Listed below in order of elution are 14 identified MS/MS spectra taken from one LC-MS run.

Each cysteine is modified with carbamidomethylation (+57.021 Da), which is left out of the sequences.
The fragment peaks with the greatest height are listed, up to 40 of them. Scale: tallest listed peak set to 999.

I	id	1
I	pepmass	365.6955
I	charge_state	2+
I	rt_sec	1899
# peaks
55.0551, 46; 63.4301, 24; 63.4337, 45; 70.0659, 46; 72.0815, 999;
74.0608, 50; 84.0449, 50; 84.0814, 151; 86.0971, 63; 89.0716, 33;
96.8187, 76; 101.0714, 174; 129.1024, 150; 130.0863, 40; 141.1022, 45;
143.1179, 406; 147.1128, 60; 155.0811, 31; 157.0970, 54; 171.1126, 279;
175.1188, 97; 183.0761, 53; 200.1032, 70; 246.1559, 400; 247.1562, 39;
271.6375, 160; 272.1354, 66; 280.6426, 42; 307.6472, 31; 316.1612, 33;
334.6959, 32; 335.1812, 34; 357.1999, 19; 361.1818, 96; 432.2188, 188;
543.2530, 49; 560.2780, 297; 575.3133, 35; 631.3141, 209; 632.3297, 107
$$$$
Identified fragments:
* 175.1188 = y1 +R
* 246.1559 = y2 +A
* 361.1818 = y3 +D
* 432.2188 = y4 +A
* 560.2780 = y5 +Q
* 280.6426 = y5++
* 631.3141 = y6 +A
* 316.1612 = y6++
* 171.1126 = b2 +VA
* 543.2530 = y5-NH3
* 271.6375 = y5-H2O++
* 307.6472 = y6-NH3++
* 143.1179 = a2
* 200.1032 = internal AQ
* 72.0815 = V immonium
* 84.0449 = Q-NH3 immonium
* 101.0714 = Q immonium
Putative peptide: VAQADAR
How sure: 99%
Residues whose order the peaks leave open: none

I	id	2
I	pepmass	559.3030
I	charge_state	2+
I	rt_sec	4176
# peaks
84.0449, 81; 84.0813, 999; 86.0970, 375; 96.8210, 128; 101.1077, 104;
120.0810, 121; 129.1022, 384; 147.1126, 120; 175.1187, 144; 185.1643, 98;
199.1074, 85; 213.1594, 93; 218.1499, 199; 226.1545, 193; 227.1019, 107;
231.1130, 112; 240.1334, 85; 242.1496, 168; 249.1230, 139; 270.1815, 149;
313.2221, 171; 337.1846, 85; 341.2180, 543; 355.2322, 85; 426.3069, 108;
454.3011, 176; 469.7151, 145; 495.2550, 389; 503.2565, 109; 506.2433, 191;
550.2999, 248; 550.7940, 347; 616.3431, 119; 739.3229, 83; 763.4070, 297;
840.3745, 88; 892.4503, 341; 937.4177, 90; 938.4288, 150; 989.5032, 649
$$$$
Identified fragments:
* 175.1187 = y1 +R
* 503.2565 = y4 +EQA
* 616.3431 = y5 +L
* 763.4070 = y6 +F
* 892.4503 = y7 +E
* 989.5032 = y8 +P
* 495.2550 = y8++
* 226.1545 = b2 +KP
* 337.1846 = b3-H2O
* 101.1077 = a1
* 550.2999 = p-H2O++
* 550.7940 = p-NH3++
* 199.1074 = internal PE-CO
* 227.1019 = internal PE
* 84.0449 = E-H2O immonium
* 84.0813 = K-NH3 immonium
* 86.0970 = L/I immonium
* 120.0810 = F immonium
Putative peptide: KPEFLEQAR
How sure: 99%
Residues whose order the peaks leave open: E6-A8

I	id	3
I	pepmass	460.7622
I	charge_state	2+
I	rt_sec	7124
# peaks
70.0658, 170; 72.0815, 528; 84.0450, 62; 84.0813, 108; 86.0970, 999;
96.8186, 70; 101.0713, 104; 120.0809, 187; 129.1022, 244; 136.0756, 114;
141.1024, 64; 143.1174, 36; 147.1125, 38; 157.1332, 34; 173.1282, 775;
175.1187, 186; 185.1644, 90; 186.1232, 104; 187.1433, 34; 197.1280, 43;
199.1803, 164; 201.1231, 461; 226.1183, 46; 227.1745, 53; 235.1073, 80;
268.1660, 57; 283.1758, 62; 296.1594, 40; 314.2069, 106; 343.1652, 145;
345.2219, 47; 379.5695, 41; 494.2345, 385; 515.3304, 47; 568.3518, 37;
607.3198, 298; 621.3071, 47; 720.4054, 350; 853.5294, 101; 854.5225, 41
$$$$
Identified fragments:
* 175.1187 = y1 +R
* 494.2345 = y4 +GFD
* 607.3198 = y5 +I
* 720.4054 = y6 +I
* 201.1231 = b2 +TV
* 314.2069 = b3 +I
* 173.1282 = a2
* 199.1803 = internal II-CO
* 227.1745 = internal II
* 72.0815 = V immonium
* 86.0970 = L/I immonium
* 120.0809 = F immonium
Putative peptide: TVIIGFDR
How sure: 98%
Residues whose order the peaks leave open: T1-V2, G5-D7

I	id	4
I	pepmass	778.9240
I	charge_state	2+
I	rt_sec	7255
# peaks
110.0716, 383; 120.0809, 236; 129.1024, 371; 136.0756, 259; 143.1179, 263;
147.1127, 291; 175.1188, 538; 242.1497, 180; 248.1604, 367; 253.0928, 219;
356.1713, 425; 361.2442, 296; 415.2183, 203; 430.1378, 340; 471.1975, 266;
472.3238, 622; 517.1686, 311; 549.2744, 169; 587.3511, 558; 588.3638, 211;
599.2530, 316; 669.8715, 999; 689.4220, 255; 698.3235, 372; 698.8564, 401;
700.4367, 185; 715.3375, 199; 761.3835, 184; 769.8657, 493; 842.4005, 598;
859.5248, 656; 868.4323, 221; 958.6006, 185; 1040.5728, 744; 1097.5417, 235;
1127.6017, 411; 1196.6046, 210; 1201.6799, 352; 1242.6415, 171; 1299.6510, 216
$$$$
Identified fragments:
* 147.1127 = y1 +K
* 248.1604 = y2 +T
* 361.2442 = y3 +L
* 588.3638 = y6 +GAV
* 689.4220 = y7 +T
* 859.5248 = y9 +GI
* 958.6006 = y10 +V
* 1201.6799 = y12 +DQ
* 669.8715 = y13++ +H
* 356.1713 = b3 +AFH
* 471.1975 = b4 +D
* 599.2530 = b5 +Q
* 698.3235 = b6 +V
* 868.4323 = b8 +GI
* 1097.5417 = b11 +TGA
* 549.2744 = b11++
* 1196.6046 = b12 +V
* 129.1024 = y1-H2O
* 253.0928 = internal HD
* 110.0716 = H immonium
* 120.0809 = F immonium
Putative peptide: AFHDQVGITGAVLTK
How sure: 99%
Residues whose order the peaks leave open: A1-F2, G7-I8, G10-A11

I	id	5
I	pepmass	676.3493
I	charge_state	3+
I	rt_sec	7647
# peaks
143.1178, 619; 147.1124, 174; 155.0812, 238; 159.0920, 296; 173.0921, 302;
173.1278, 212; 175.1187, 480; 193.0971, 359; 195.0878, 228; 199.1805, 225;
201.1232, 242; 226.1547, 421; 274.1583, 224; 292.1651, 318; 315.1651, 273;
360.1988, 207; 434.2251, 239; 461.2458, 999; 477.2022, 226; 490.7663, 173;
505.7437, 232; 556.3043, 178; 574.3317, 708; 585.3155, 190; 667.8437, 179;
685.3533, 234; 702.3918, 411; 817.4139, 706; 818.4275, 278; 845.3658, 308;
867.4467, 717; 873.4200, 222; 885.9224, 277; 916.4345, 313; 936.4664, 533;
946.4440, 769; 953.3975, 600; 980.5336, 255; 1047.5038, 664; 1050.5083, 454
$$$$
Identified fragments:
* 175.1187 = y1 +R
* 360.1988 = y3 +AN
* 461.2458 = y4 +T
* 574.3317 = y5 +I
* 702.3918 = y6 +Q
* 817.4139 = y7 +D
* 946.4440 = y8 +E
* 1047.5038 = y9 +T
* 585.3155 = b4
* 867.4467 = b7 +PGQ
* 434.2251 = b7++
* 980.5336 = b8 +L
* 490.7663 = b8++
* 685.3533 = y6-NH3
* 155.0812 = internal PG
* 173.0921 = internal TA
* 159.0920 = W immonium
Putative peptide: WLREPGQLTEDQITANR
How sure: 99%
Residues whose order the peaks leave open: W1-E4, P5-Q7, A15-N16

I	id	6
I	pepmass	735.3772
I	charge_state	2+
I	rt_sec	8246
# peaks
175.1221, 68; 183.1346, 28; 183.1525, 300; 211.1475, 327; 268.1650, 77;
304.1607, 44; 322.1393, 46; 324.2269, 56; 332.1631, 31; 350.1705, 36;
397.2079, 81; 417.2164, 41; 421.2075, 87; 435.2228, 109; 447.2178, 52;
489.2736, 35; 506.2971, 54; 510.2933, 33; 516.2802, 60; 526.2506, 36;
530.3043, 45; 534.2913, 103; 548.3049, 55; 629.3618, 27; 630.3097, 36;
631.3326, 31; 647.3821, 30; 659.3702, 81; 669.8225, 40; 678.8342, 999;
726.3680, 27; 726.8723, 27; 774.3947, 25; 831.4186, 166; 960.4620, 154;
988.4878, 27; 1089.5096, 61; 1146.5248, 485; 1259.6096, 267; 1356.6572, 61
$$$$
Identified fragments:
* 304.1607 = y2 +ER
* 659.3702 = y5 +ELI
* 774.3947 = y6 +D
* 831.4186 = y7 +G
* 960.4620 = y8 +E
* 1089.5096 = y9 +E
* 1146.5248 = y10 +G
* 1259.6096 = y11 +L
* 630.3097 = y11++
* 1356.6572 = y12 +P
* 678.8342 = y12++
* 324.2269 = b3 +IPL
* 510.2933 = b5 +GE
* 669.8225 = y12-H2O++
* 726.3680 = p-H2O++
* 268.1650 = internal PLG
* 397.2079 = internal PLGE
* 526.2506 = internal PLGEE
* 726.8723 = p-H2O++ M+1
Putative peptide: IPLGEEGDELIER
How sure: 99%
Residues whose order the peaks leave open: E9-I11, E12-R13

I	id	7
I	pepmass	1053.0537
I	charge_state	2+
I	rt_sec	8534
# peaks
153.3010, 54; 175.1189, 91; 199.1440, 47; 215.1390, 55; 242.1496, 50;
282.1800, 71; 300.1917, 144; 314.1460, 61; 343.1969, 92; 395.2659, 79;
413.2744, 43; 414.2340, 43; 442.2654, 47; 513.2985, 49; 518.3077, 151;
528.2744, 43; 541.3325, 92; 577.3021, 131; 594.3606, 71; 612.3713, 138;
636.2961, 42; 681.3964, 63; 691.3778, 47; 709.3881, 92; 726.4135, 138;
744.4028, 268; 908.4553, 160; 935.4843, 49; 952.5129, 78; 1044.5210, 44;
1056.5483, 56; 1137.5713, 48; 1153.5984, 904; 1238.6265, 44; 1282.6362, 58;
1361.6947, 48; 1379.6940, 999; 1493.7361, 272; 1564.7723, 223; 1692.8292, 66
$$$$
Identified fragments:
* 175.1189 = y1 +R
* 518.3077 = y4 +PFV
* 744.4028 = y6 +PE
* 1056.5483 = y9 +PSQ
* 1153.5984 = y10 +P
* 577.3021 = y10++
* 1282.6362 = y11 +E
* 1379.6940 = y12 +P
* 1493.7361 = y13 +N
* 1564.7723 = y14 +A
* 1692.8292 = y15 +Q
* 199.1440 = b2 +VV
* 300.1917 = b3 +T
* 413.2744 = b4 +L
* 541.3325 = b5 +Q
* 612.3713 = b6 +A
* 726.4135 = b7 +N
* 952.5129 = b9 +PE
* 1361.6947 = b13
* 282.1800 = b3-H2O
* 395.2659 = b4-H2O
* 594.3606 = b6-H2O
* 709.3881 = b7-NH3
* 935.4843 = b9-NH3
* 215.1390 = internal TL
* 242.1496 = internal LQ
* 314.1460 = internal QAN
* 343.1969 = internal TLQ
* 414.2340 = internal TLQA
* 442.2654 = internal VTLQ
* 636.2961 = internal PEPPSQ
Putative peptide: VVTLQANPEPPSQPEPFVR
How sure: 99%
Residues whose order the peaks leave open: P11-Q13, P14-E15, P16-V18

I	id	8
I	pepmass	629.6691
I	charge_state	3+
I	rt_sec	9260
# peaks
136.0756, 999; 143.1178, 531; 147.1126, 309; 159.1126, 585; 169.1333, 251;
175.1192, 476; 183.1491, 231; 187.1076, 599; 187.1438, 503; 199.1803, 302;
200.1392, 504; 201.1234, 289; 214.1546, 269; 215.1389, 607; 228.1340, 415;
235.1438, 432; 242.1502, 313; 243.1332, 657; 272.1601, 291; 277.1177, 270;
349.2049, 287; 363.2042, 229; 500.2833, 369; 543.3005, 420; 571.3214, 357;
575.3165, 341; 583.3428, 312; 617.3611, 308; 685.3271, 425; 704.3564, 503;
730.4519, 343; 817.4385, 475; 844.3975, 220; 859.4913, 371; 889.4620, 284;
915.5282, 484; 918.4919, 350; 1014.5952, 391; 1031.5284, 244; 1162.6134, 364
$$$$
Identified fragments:
* 147.1126 = y1 +K
* 575.3165 = y5
* 704.3564 = y6 +E
* 817.4385 = y7 +L
* 918.4919 = y8 +T
* 1162.6134 = y10 +PF
* 363.2042 = b7++
Putative peptide: TGKPPFPPFTLETAQQK
How sure: 90%
Residues whose order the peaks leave open: T1-P7, P8-F9, T13-Q16

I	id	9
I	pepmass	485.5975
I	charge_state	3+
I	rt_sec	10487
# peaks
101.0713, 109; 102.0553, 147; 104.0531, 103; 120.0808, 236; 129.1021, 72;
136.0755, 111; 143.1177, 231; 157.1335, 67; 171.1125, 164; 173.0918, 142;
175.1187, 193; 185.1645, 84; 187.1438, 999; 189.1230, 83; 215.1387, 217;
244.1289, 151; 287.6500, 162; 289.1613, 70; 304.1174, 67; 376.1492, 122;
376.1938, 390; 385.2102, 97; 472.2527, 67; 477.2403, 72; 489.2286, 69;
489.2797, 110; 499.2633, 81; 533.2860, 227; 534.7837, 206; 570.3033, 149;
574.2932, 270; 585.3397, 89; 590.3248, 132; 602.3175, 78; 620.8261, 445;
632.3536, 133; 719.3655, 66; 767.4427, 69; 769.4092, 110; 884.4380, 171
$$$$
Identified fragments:
* 175.1187 = y1 +R
* 289.1613 = y2 +N
* 533.2860 = y4 +LM
* 632.3536 = y5 +V
* 769.4092 = y6 +H
* 385.2102 = y6++
* 884.4380 = y7 +D
* 499.2633 = y8++ +I
* 534.7837 = y9++ +A
* 570.3033 = y10++ +A
* 620.8261 = y11++ +T
* 215.1387 = b2 +TL
* 187.1438 = a2
* 173.0918 = internal TA
* 244.1289 = internal TAA
* 104.0531 = M immonium
Putative peptide: TLTAAIDHVLMNR
How sure: 99%
Residues whose order the peaks leave open: T1-L2, L10-M11
Probable second peptide in the scan: LPYDLMETISNR (3+, m/z 484.58): y3 376.1938, y4 489.2797, y5 590.3248, b5 602.3175, y6 719.3655

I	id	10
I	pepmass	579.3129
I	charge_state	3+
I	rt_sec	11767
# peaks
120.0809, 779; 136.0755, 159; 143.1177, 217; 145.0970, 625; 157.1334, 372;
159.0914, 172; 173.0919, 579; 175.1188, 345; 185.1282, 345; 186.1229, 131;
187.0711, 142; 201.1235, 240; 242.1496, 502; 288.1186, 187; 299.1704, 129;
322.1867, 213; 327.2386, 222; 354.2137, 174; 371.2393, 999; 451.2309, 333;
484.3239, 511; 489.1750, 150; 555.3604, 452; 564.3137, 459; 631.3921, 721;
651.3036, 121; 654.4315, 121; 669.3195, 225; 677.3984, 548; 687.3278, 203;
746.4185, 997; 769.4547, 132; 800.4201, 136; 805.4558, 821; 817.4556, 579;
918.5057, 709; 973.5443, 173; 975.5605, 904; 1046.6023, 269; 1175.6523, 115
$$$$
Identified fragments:
* 175.1188 = y1 +R
* 371.2393 = y3 +PV
* 186.1229 = y3++
* 484.3239 = y4 +L
* 631.3921 = y5 +F
* 746.4185 = y6 +D
* 817.4556 = y7 +A
* 918.5057 = y8 +T
* 173.0919 = b2 +TA
* 354.2137 = y3-NH3
* 687.3278 = b8-H2O
* 800.4201 = b9-H2O
* 145.0970 = a2
* 187.0711 = internal AD
* 201.1235 = internal SI
* 288.1186 = internal TAD
* 120.0809 = F immonium
Putative peptide: TATSSISGITADFLPVR
How sure: 99%
Residues whose order the peaks leave open: T1-A2, T3-I9, P15-V16

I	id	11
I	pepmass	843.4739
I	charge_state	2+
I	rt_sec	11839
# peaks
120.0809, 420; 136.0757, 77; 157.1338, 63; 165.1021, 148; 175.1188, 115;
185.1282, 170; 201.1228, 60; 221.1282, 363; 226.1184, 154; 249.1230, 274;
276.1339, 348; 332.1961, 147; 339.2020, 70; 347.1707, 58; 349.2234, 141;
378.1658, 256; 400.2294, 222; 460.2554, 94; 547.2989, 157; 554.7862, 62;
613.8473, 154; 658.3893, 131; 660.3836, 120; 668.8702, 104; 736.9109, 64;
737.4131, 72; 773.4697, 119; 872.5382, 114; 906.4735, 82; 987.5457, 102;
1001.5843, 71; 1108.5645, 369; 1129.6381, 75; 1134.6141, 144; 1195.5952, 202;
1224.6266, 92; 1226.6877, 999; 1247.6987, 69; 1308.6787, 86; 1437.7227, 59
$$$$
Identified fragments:
* 175.1188 = y1 +R
* 400.2294 = y3 +PQ
* 547.2989 = y4 +F
* 660.3836 = y5 +L
* 773.4697 = y6 +I
* 872.5382 = y7 +V
* 1001.5843 = y8 +E
* 1129.6381 = y10 +GA
* 1226.6877 = y11 +P
* 613.8473 = y11++
* 185.1282 = b2 +LA
* 332.1961 = b3 +F
* 460.2554 = b4 +Q
* 668.8702 = y12-H2O++
* 157.1338 = a2
* 226.1184 = internal QP
* 276.1339 = internal FQ
* 347.1707 = internal AFQ
* 120.0809 = F immonium
Putative peptide: LAFQPGAEVILFPQR
How sure: 99%
Residues whose order the peaks leave open: L1-A2, G6-A7, P13-Q14

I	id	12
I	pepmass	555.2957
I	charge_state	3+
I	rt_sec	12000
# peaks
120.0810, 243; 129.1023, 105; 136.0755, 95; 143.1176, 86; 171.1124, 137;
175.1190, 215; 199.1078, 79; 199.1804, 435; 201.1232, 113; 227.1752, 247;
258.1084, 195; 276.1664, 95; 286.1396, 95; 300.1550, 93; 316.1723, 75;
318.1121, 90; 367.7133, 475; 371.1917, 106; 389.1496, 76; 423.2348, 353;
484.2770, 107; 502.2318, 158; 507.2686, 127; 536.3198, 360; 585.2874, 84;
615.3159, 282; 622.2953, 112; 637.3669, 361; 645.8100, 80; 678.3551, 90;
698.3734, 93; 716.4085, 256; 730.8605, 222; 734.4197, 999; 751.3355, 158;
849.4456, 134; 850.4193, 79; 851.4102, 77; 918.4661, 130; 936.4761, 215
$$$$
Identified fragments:
* 175.1190 = y1 +R
* 276.1664 = y2 +T
* 423.2348 = y3 +F
* 536.3198 = y4 +L
* 637.3669 = y5 +T
* 734.4197 = y6 +P
* 367.7133 = y6++
* 849.4456 = y7 +D
* 936.4761 = y8 +S
* 227.1752 = b2 +LL
* 484.2770 = b5 +ADA
* 615.3159 = b6 +M
* 716.4085 = y6-H2O
* 918.4661 = y8-H2O
* 199.1804 = a2
* 199.1078 = internal PT
* 201.1232 = internal LS
* 258.1084 = internal ADA
* 300.1550 = internal LAD
* 318.1121 = internal DAM
* 371.1917 = internal LADA
* 389.1496 = internal ADAM
* 120.0810 = F immonium
Putative peptide: LLADAMLSDPTLFTR
How sure: 99%
Residues whose order the peaks leave open: A3-A5
Probable second peptide in the scan: IGDVEALLVEDGFQR (3+, m/z 554.29): b2 171.1124, b3 286.1396, y4 507.2686, b6 585.2874, y5 622.2953, b7 698.3734, y6 751.3355

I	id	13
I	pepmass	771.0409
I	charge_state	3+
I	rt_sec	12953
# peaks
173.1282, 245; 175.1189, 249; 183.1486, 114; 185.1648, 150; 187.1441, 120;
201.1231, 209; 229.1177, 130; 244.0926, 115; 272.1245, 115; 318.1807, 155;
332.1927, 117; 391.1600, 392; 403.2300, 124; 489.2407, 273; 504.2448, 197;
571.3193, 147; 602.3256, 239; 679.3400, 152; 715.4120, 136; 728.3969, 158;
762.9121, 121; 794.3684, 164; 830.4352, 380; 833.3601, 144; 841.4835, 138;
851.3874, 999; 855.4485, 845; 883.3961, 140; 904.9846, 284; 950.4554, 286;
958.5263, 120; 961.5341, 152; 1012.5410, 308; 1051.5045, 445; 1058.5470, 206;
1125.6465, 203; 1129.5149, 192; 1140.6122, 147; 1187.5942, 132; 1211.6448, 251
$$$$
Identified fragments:
* 332.1927 = y3 +GQK
* 403.2300 = y4 +A
* 679.3400 = y6 +FE
* 794.3684 = y7 +D
* 851.3874 = y8 +G
* 950.4554 = y9 +V
* 1051.5045 = y10 +T
* 272.1245 = b3 +VDG
* 833.3601 = b8
* 1129.5149 = b12-H2O
Putative peptide: VDGLDGFELGGSITVGDFEAGQK
How sure: 90%
Residues whose order the peaks leave open: V1-G3, L4-E8, L9-I13, F18-E19, G21-K23
Probable second peptide in the scan: RTEILDLGGGLEDIDLIANER (3+, m/z 771.41): y1 175.1189, y4 489.2407, y5 602.3256, y6 715.4120, b6 728.3969, y7 830.4352, b10 1012.5410, y9 1058.5470, y10 1187.5942

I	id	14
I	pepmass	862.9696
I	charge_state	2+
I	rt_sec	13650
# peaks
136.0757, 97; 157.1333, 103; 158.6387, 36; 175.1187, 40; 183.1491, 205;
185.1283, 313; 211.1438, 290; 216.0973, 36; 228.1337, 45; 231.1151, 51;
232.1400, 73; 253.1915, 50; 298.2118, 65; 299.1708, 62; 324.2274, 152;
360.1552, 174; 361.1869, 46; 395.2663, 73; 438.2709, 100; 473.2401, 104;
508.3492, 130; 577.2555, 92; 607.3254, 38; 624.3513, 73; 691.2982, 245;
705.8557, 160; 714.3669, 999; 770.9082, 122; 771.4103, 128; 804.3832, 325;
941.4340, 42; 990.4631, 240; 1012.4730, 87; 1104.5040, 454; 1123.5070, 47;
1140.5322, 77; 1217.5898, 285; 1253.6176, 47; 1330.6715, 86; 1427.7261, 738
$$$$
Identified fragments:
* 175.1187 = y1 +R
* 232.1400 = y2 +G
* 361.1869 = y3 +E
* 577.2555 = y5 +SE
* 691.2982 = y6 +N
* 804.3832 = y7 +L
* 990.4631 = y8 +W
* 1104.5040 = y9 +N
* 1217.5898 = y10 +L
* 1330.6715 = y11 +L
* 1427.7261 = y12 +P
* 714.3669 = y12++
* 770.9082 = y13++ +I
* 185.1283 = b2 +LA
* 298.2118 = b3 +I
* 395.2663 = b4 +P
* 508.3492 = b5 +L
* 705.8557 = y12-NH3++
* 157.1333 = a2
* 183.1491 = internal IP-CO
* 211.1438 = internal IP
* 228.1337 = internal LN
* 324.2274 = internal IPL
* 438.2709 = internal PLLN
* 624.3513 = internal PLLNW
* 771.4103 = y13++ M+1
Putative peptide: LAIPLLNWLNSEEGR
How sure: 99%
Residues whose order the peaks leave open: L1-A2, S11-E12

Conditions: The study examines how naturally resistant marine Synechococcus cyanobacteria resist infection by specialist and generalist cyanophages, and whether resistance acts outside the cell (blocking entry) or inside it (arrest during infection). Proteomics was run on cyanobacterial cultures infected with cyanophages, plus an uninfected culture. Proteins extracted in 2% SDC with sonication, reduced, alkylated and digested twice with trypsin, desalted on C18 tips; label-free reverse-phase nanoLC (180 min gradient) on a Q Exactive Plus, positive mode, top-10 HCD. Enzymatic digestion was performed using trypsin. Ions fragmented via HCD.